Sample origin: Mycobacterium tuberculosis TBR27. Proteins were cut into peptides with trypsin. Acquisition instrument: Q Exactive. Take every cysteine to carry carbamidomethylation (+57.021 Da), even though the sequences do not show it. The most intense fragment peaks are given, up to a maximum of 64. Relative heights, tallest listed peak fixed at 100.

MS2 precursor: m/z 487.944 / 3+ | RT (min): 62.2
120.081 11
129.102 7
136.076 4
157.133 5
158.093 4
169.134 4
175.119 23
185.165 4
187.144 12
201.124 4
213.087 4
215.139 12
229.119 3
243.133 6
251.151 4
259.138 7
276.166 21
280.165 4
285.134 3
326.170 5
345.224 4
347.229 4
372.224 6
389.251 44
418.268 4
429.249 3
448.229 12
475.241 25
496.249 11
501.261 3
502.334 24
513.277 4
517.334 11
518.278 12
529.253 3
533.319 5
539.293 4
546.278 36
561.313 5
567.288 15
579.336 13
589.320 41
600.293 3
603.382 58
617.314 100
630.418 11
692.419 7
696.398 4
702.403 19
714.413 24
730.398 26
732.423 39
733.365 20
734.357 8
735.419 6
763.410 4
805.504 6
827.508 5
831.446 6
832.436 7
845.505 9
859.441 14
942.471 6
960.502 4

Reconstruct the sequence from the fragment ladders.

Neutral mass 1460.810 Da (precursor m/z 487.944, 3+).

From the C-terminus, the y series, with water plus one proton (19.018) as its origin:
y1 175.119: +156.101 = R
y2 276.166: +101.047 = T
y3 389.251: +113.085 = L/I
y4 502.334: +113.083 = L/I
y5 603.382: +101.048 = T
y6 732.423: +129.041 = E
y7 845.505: +113.082 = L/I
What is left from the last y ion to MH+: 616.31 = an unassigned stretch

The b ions, taken from the N-terminus, build up from a proton (1.007):
b? 475.241: +474.234 = an unassigned stretch
b? 546.278: +71.037 = A
b? 617.314: +71.036 = A
b? 730.398: +113.084 = L/I
b? 859.441: +129.043 = E

So far the sequence reads [474.234 Da]AALETLLTR, with masses in place of the unread parts. Mass does not tell L from I, so L stands for either.

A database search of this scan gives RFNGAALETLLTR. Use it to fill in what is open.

Gap 474.234 -> RFNG (474.234)
Its calculated mass is 1460.810 Da, and the precursor gives 1460.810.

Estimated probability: 0.99
Matched peaks:
y1 175.119
y2 276.166
y3 389.251
y4 502.334
y5 603.382
y6 732.423
y7 845.505
b4 475.241
b5 546.278
b6 617.314
b7 730.398
b8 859.441
y1-NH3 158.093
y2-NH3 259.138
y3-NH3 372.224
y6-H2O 714.413
b4-H2O++ 229.119
b5-NH3 529.253
b6-NH3 600.293
b9-H2O 942.471
a5 518.278
a6 589.320
a7 702.403
a8 831.446
TL-CO internal 187.144
TL internal 215.139
LE internal 243.133
Imm-F 120.081